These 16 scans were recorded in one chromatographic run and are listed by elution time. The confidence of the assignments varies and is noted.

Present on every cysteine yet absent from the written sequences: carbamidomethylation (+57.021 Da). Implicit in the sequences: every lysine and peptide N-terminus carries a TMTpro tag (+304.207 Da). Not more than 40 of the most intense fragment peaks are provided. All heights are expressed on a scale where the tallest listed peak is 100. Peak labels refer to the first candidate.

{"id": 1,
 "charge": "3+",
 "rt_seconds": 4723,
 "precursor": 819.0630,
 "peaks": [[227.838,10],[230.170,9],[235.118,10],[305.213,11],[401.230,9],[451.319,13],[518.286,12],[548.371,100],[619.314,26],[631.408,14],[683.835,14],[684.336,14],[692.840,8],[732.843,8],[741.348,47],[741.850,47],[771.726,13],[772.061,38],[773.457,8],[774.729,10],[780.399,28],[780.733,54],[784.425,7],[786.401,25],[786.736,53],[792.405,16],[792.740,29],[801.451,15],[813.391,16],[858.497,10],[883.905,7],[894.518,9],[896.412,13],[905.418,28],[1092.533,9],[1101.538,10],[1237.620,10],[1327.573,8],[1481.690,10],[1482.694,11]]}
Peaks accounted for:
ion	m/z
y(1)	451.319
y(2)	548.371
b(4)	801.451
b(4)^2+	401.230
b(6)^2+	518.286
b(8)	1237.620
b(8)^2+	619.314
b(9)^2+	683.835
b(10)	1481.690
b(10)^2+	741.348
y(3)-H2O	631.408
b(4)-NH3	784.425
b(10)-NH3^2+	732.843
b(14)-H3PO4^2+	905.418
a(4)	773.457
parent-H3PO4^3+	786.401
parent-NH3^3+	813.391
int PH	235.118
whole tag	305.213
b(9)^2+ M+1	684.336
b(10)^2+ M+1	741.850
parent-H3PO4^3+ M+1	786.736
b(10) M+1	1482.694
Proposed sequence: NRPEPHSDEN(deam)GS(ph)TTPK
Est. probability: 75%

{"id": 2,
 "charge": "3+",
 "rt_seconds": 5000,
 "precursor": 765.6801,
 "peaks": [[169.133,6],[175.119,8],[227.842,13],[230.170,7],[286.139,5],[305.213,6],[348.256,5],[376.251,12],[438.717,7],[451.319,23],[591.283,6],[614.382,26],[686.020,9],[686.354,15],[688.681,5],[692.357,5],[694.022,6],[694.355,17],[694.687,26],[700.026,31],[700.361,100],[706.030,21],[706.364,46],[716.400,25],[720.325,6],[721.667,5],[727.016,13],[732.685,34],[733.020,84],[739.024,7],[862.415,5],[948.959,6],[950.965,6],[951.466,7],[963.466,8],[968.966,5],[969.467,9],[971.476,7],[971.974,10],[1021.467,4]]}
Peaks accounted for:
ion	m/z
y(1)	175.119
y(7)	591.283
y(8)	720.325
y(9)^2+	438.717
b(1)	376.251
a(1)	348.256
parent-H3PO4^3+	732.685
whole tag	305.213
parent-H3PO4^3+ M+1	733.020
Proposed sequence: APVS(ph)GSRS(ph)PDREASGSGGR via the M+1 peak
Est. probability: 50%
Could also be: APVSGS(ph)RS(ph)PDREASGSGGR via the M+1 peak (30%); APVS(ph)GS(ph)RSPDREASGSGGR via the M+1 peak (10%)

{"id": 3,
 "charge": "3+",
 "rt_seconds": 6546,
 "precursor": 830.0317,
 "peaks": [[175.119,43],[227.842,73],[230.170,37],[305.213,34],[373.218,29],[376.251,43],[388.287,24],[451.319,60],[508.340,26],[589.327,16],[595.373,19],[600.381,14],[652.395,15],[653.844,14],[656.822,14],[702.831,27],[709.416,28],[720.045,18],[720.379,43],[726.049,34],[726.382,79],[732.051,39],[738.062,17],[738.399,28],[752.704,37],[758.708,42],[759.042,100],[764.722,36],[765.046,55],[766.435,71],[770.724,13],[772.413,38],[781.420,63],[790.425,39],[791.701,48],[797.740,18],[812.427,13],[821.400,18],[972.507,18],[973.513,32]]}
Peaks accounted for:
ion	m/z
y(1)	451.319
y(2)	508.340
y(3)	595.373
y(4)	652.395
y(5)	709.416
y(6)	766.435
b(4)-H3PO4^2+	373.218
whole tag	305.213
Proposed sequence: RTNS(ph)TGGS(ph)S(ph)GSSVGGGSGK
Est. probability: 10%
Could also be: RTNS(ph)TGGSS(ph)GSS(ph)VGGGSGK (10%); RTNS(ph)TGGSS(ph)GS(ph)SVGGGSGK (10%); RTNS(ph)TGGSSGS(ph)S(ph)VGGGSGK (5%)

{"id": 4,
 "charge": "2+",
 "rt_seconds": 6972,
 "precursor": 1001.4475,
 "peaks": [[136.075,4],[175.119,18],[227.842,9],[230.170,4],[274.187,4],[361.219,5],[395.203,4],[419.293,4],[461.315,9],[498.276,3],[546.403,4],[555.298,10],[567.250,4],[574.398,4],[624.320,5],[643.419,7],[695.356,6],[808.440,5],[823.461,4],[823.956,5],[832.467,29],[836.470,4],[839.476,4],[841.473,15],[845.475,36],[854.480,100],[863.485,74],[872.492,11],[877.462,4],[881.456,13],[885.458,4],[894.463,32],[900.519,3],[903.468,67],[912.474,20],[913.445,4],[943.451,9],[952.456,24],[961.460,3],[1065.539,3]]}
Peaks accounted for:
ion	m/z
y(1)	175.119
y(2)	274.187
y(3)	361.219
y(4)	498.276
y(5)	555.298
b(1)	461.315
b(2)	574.398
y(6)-H3PO4	624.320
y(7)-H3PO4	695.356
y(8)-H3PO4	808.440
b(3)-H3PO4	643.419
a(2)	546.403
parent-H3PO4^2+	952.456
Proposed sequence: RLS(ph)STS(ph)LAS(ph)GHSVR
Est. probability: 35%
Could also be: RLS(ph)S(ph)TSLAS(ph)GHSVR (25%); RLS(ph)ST(ph)SLAS(ph)GHSVR (15%); RLSS(ph)TS(ph)LAS(ph)GHSVR (10%)

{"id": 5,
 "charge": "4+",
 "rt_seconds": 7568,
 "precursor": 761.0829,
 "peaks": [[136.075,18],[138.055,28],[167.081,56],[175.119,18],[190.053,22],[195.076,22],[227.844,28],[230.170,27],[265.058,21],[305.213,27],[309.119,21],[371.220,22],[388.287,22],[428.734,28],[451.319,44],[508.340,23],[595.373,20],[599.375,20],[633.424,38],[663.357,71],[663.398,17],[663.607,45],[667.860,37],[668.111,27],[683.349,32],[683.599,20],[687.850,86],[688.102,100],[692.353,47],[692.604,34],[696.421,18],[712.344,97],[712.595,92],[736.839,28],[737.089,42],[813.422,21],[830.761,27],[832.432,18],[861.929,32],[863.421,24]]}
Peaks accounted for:
ion	m/z
y(1)	451.319
y(2)	508.340
y(3)	595.373
y(4)	696.421
y(5)	863.421
y(11)^3+	663.607
y(6)-H3PO4^2+	599.375
b(4)-H3PO4^2+	371.220
b(5)-H3PO4^2+	428.734
whole tag	305.213
Proposed sequence: RNPS(ph)DVS(ph)DES(ph)DKS(ph)TSGK
Est. probability: 95%
Monoisotopic mass: 3040.3052 Da
Intensity explained: 19%
Order not fixed by the main ion series: R1-V6, S7-K12

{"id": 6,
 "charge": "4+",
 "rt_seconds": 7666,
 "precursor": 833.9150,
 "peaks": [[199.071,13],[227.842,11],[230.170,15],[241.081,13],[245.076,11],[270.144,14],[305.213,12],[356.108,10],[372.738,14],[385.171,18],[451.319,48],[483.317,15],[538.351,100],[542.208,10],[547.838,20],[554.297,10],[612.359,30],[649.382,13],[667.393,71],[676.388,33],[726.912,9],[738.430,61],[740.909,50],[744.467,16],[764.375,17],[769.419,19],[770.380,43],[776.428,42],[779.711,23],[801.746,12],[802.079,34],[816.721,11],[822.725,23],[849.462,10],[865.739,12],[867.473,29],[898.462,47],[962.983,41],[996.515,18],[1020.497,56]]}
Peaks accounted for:
ion	m/z
y(1)	451.319
y(2)	538.351
y(3)	667.393
y(4)	738.430
y(5)	867.473
y(6)	996.515
b(3)^2+	483.317
b(4)^2+	547.838
b(5)^2+	612.359
b(6)^2+	676.388
b(7)^2+	740.909
b(8)^2+	776.428
b(10)^2+	898.462
b(11)^2+	962.983
b(12)^2+	1020.497
y(3)-H2O	649.382
y(5)-H2O	849.462
int S(-h2o)E	199.071
int DE	245.076
whole tag	305.213
Proposed sequence: KVEEEQEADEEDVS(-h2o)EEEAESK
Est. probability: 85%
Monoisotopic mass: 3331.6249 Da
Intensity explained: 68%
Order not fixed by the main ion series: K1-E3, D9-E10, V13-E15

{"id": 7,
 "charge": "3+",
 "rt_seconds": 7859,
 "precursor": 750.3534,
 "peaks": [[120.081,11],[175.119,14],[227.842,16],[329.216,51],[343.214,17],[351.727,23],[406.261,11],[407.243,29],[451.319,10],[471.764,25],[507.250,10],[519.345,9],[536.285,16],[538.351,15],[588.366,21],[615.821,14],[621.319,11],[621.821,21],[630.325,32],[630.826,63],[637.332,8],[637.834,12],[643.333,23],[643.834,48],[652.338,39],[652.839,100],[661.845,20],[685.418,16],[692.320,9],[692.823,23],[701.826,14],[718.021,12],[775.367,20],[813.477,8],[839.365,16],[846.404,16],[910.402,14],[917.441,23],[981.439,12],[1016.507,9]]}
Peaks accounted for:
ion	m/z
y(1)	175.119
y(5)	507.250
y(8)	839.365
y(9)	910.402
y(10)	981.439
b(1)	406.261
b(2)	519.345
y(8)-CH4SO	775.367
y(9)-CH4SO	846.404
y(10)-CH4SO	917.441
y(11)-CH4SO	1016.507
b(3)-H3PO4	588.366
b(4)-H3PO4	685.418
b(5)-H3PO4	813.477
Proposed sequence: TLS(ph)PQEEVAAGQM(ox)ASSSR
Est. probability: 99%
Monoisotopic mass: 2248.0367 Da
Intensity explained: 23%
Cleavage: one end was not made by the enzyme
Order not fixed by the main ion series: S3-V8, G11-M13, A14-S17

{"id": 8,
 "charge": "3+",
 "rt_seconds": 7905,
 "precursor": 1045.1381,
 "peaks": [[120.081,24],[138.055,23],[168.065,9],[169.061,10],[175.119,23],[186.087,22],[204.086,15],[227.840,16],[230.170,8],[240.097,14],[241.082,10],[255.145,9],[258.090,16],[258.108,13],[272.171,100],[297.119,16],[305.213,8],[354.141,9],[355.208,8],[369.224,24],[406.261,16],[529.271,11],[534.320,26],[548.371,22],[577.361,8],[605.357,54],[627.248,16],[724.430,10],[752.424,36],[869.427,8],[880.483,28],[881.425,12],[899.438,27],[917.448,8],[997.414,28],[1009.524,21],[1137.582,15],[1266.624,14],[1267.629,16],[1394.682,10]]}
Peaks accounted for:
ion	m/z
y(1)	175.119
y(2)	272.171
y(5)	627.248
y(8)	997.414
b(1)	406.261
b(2)	534.320
b(3)	605.357
b(4)	752.424
b(5)	880.483
b(6)	1009.524
b(7)	1137.582
b(8)	1266.624
b(9)	1394.682
y(2)-NH3	255.145
y(3)-H3PO4	355.208
y(5)-H3PO4	529.271
y(8)-H3PO4	899.438
a(3)	577.361
a(4)	724.430
int QG	186.087
int QE-H2O	240.097
int PC	258.090
int QE	258.108
F immonium	120.081
whole tag	305.213
b(8) M+1	1267.629
Proposed sequence: TQAFQEQEQGQGQGQGEPCISST(ph)PR via the M+1 peak
Est. probability: 95%
Monoisotopic mass: 3131.3940 Da
Intensity explained: 75%
Order not fixed by the main ion series: G10-E17, P18-I20, S21-T23

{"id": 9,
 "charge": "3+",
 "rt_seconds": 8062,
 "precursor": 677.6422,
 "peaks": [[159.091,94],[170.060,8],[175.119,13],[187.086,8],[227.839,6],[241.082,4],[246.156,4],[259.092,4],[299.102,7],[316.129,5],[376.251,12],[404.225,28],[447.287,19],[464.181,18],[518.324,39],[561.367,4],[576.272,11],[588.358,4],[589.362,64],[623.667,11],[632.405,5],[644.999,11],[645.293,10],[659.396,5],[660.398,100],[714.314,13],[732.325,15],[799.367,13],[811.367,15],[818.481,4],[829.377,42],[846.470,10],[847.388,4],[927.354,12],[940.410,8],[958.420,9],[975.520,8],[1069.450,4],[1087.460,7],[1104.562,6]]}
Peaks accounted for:
ion	m/z
y(1)	175.119
y(2)	246.156
y(4)	404.225
y(6)	576.272
y(9)	927.354
y(9)^2+	464.181
b(1)	376.251
b(2)	447.287
b(3)	518.324
b(4)	589.362
b(5)	660.398
b(6)	846.470
b(7)	975.520
b(8)	1104.562
y(7)-H2O	645.293
y(8)-H3PO4	732.325
y(9)-H3PO4	829.377
y(10)-H3PO4	958.420
y(11)-H3PO4	1087.460
a(4)	561.367
a(5)	632.405
a(6)	818.481
int EE-H2O	241.082
int EE	259.092
int WE	316.129
W immonium	159.091
Proposed sequence: AAAAAWEEPS(ph)SGN(deam)GTAR
Est. probability: 90%
Monoisotopic mass: 2029.9067 Da
Intensity explained: 83%
Order not fixed by the main ion series: P9-S11, G12-N13, G14-T15

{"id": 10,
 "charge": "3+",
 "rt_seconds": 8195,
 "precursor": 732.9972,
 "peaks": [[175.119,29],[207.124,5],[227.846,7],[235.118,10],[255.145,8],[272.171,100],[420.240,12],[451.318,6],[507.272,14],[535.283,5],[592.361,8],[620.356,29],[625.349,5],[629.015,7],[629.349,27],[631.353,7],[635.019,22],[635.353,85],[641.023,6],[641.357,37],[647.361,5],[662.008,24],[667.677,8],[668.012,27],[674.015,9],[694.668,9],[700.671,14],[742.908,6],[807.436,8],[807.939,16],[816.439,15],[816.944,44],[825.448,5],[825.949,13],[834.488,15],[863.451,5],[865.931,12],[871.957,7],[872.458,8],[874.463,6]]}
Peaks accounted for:
ion	m/z
y(1)	175.119
y(2)	272.171
b(1)	420.240
b(2)	507.272
b(3)	620.356
b(5)	834.488
y(2)-NH3	255.145
a(3)	592.361
Proposed sequence: DSLITPHVS(ph)RS(ph)ST(ph)PR
Est. probability: 25%
Could also be: DSLITPHVSRS(ph)S(ph)T(ph)PR (20%); DSLITPHVS(ph)RSS(ph)T(ph)PR (20%)

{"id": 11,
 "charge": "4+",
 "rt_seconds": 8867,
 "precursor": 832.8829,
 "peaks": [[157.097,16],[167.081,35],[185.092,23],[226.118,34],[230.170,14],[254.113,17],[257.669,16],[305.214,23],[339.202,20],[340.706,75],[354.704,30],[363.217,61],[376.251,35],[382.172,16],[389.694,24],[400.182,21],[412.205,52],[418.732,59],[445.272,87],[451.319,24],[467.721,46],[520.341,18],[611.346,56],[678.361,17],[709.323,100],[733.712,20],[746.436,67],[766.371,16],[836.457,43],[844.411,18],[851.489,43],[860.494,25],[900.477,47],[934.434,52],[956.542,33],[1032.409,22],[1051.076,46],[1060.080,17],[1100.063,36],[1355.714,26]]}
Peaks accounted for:
ion	m/z
y(1)	451.319
y(4)	844.411
y(16)^3+	766.371
b(1)	376.251
b(6)	1032.409
y(2)-H3PO4	520.341
y(4)-H3PO4	746.436
y(12)-H3PO4^2+	900.477
y(16)-H3PO4^2+	1100.063
b(2)-H3PO4	445.272
b(4)-H3PO4	709.323
b(6)-H3PO4	934.434
int QPL	339.202
int QPSS	400.182
whole tag	305.214
Proposed sequence: AS(ph)PS(ph)PQPSSQPLQIHRQT(ph)PES(ph)K
Est. probability: 65%
Could also be: AS(ph)PS(ph)PQPSS(ph)QPLQIHRQTPES(ph)K (15%); AS(ph)PS(ph)PQPS(ph)SQPLQIHRQTPES(ph)K (5%)

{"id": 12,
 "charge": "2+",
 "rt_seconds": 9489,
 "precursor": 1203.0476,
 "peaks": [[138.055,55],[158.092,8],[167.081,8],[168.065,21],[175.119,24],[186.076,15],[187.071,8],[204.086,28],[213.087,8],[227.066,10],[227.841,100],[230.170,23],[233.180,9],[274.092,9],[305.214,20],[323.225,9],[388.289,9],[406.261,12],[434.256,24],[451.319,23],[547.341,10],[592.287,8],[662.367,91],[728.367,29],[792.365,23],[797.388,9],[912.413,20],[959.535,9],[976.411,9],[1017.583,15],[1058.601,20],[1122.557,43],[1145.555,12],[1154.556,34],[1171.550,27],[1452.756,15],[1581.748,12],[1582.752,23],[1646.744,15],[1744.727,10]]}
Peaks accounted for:
ion	m/z
y(1)	175.119
y(7)	792.365
b(1)	434.256
b(2)	547.341
b(3)	662.367
b(6)	959.535
b(7)	1058.601
y(1)-NH3	158.092
y(7)-CH4SO	728.367
y(9)-H3PO4	976.411
a(1)	406.261
whole tag	305.214
Proposed sequence: ELDPSLVSANDS(ph)PSGM(ox)QTR via the M+1 peak
Est. probability: 60%
Could also be: ELDPSLVS(ph)AN(deam)DSPSGM(ox)QTR (15%)

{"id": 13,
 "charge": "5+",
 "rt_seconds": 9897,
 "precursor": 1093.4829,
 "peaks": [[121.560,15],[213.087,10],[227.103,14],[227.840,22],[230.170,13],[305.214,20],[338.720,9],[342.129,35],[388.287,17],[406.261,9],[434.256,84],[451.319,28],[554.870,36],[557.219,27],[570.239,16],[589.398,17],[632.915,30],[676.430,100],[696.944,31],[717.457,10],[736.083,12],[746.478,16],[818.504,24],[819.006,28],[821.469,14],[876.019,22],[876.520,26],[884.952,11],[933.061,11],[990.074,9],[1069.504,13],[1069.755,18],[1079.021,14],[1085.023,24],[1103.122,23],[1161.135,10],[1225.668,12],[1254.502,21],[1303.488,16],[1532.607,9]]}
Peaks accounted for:
ion	m/z
y(1)	451.319
y(3)	676.430
y(3)^2+	338.720
y(4)^2+	554.870
y(6)^2+	632.915
y(7)^2+	696.944
y(8)^2+	746.478
y(10)^2+	818.504
y(11)^2+	876.019
y(13)^2+	990.074
y(15)^2+	1103.122
b(1)	434.256
b(20)-NH3^2+	1303.488
a(1)	406.261
int PD	213.087
int EP	227.103
int EDP	342.129
int PEDLD	570.239
int GVK	589.398
int QGVK	717.457
whole tag	305.214
y(10)^2+ M+1	819.006
y(11)^2+ M+1	876.520
Proposed sequence: EPGS(ph)GTESDTS(ph)PDFHNQENEPS(ph)QEDPEDLDGSVQGVKPQK
Est. probability: 20%
Could also be: EPGS(ph)GTES(ph)DTS(ph)PDFHNQENEPSQEDPEDLDGSVQGVKPQK (15%); EPGS(ph)GT(ph)ESDTS(ph)PDFHNQENEPSQEDPEDLDGSVQGVKPQK (10%); EPGS(ph)GTESDT(ph)S(ph)PDFHNQENEPSQEDPEDLDGSVQGVKPQK (10%)

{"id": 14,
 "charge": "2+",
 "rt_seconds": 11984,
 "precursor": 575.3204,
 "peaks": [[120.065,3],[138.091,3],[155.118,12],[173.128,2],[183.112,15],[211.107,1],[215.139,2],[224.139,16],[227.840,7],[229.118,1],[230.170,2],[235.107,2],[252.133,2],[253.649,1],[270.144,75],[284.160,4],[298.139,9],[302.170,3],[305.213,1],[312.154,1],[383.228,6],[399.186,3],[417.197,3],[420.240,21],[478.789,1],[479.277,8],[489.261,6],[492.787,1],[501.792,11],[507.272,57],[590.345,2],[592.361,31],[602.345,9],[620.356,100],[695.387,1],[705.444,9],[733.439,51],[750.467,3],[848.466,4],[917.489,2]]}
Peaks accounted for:
ion	m/z
y(1)	120.065
y(3)	302.170
y(4)	417.197
b(1)	420.240
b(2)	507.272
b(3)	620.356
b(4)	733.439
b(5)	848.466
b(6)	917.489
y(2)-H2O	215.139
y(3)-H2O	284.160
y(4)-H2O	399.186
b(2)-H2O	489.261
b(3)-H2O	602.345
a(2)	479.277
a(3)	592.361
a(4)	705.444
int S(-h2o)L-CO	155.118
int S(-h2o)L	183.112
int ID	229.118
int IDS(-h2o)	298.139
whole tag	305.213
Proposed sequence: DSLIDS(-h2o)LT
Est. probability: 85%
Monoisotopic mass: 1148.6250 Da
Intensity explained: 72%
Order not fixed by the main ion series: none

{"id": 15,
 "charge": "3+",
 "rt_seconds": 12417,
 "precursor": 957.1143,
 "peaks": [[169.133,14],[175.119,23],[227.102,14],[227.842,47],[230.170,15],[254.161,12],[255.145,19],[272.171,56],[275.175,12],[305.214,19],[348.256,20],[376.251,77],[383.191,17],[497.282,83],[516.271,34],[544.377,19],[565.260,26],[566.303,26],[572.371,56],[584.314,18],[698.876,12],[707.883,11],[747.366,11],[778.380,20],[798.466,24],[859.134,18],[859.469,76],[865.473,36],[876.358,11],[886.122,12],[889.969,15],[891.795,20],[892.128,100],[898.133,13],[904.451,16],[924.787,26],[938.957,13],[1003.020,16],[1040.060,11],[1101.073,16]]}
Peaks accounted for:
ion	m/z
y(1)	175.119
y(2)	272.171
y(4)	497.282
y(7)	876.358
y(9)^2+	565.260
b(1)	376.251
b(3)	572.371
b(5)	798.466
y(2)-H2O	254.161
y(2)-NH3	255.145
y(5)-H3PO4	566.303
y(7)-H3PO4	778.380
y(9)-H3PO4^2+	516.271
a(1)	348.256
a(3)	544.377
int PE	227.102
int PGLD	383.191
whole tag	305.214
Proposed sequence: APVPEPGLDLS(ph)LS(ph)PRPDS(ph)PQPR
Est. probability: 55%

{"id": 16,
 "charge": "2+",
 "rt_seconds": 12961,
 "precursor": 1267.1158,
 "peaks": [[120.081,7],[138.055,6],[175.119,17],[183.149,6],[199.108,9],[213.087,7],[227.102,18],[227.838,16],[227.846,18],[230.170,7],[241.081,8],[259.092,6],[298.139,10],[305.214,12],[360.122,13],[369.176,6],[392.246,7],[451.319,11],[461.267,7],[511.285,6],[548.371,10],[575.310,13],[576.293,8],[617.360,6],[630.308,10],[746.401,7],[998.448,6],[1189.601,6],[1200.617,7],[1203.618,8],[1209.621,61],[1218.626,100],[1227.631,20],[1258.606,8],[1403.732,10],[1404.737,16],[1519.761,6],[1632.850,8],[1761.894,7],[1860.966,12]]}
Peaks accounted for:
ion	m/z
y(1)	175.119
y(5)	617.360
y(6)	746.401
y(10)	1189.601
y(12)	1403.732
b(1)	392.246
b(2)-H3PO4	461.267
b(3)-H3PO4	576.293
parent-NH3^2+	1258.606
whole tag	305.214
y(12) M+1	1404.737
Proposed sequence: SS(ph)DVELDTLSQVEEESLLR
Est. probability: 85%
Could also be: S(ph)SDVELDTLSQVEEESLLR (5%)
Monoisotopic mass: 2532.2169 Da
Intensity explained: 20%
Cleavage: one end was not made by the enzyme
Order not fixed by the main ion series: S2-D7, T8-L9, S10-E13, E15-L18

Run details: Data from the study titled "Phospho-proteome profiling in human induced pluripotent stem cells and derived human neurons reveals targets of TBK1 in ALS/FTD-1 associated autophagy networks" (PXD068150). The sample was obtained from Homo sapiens. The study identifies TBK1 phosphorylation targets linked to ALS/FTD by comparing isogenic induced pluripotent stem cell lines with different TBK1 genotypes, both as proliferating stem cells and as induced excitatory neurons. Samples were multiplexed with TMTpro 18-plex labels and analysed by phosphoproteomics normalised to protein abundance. Experimental condition: method: TMTpro 18-plex, Orbitrap HCD MS2. The digest was prepared with trypsin. Fragmentation by HCD.